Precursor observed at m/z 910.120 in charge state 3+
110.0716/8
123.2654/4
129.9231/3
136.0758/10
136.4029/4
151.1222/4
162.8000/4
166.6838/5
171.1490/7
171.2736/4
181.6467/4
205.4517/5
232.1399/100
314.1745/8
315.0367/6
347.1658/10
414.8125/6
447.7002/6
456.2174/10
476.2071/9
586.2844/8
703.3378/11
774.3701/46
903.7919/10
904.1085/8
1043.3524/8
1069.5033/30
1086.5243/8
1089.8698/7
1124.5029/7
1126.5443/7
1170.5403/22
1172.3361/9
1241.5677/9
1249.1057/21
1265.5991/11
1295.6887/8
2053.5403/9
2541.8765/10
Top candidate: TNTPVVVREGATVYATGTHAQVEDGR - 0.90
Modified residues: none
Explained intensity: 64%
Bond coverage: 9 of 25
Taxon: Homo sapiens
Precursor neutral mass: 2727.338 Da
Stretches of unproven order: T1-Y14, G17-T18, Q21-V22, G25-R26
Interpreted peaks: immonium H at 110.0716, immonium Y at 136.0758, y2 at 232.1399, y3 at 347.1658, y8-NH3++ at 447.7002, y8++ at 456.2174, y4 at 476.2071, y6 at 703.3378, y7 at 774.3701, prec-H2O+++ at 904.1085, y10 at 1069.5033, y11 at 1170.5403, y12 at 1241.5677, b24++ at 1249.1057

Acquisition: Source organism: Homo sapiens. Fragmentation = HCD.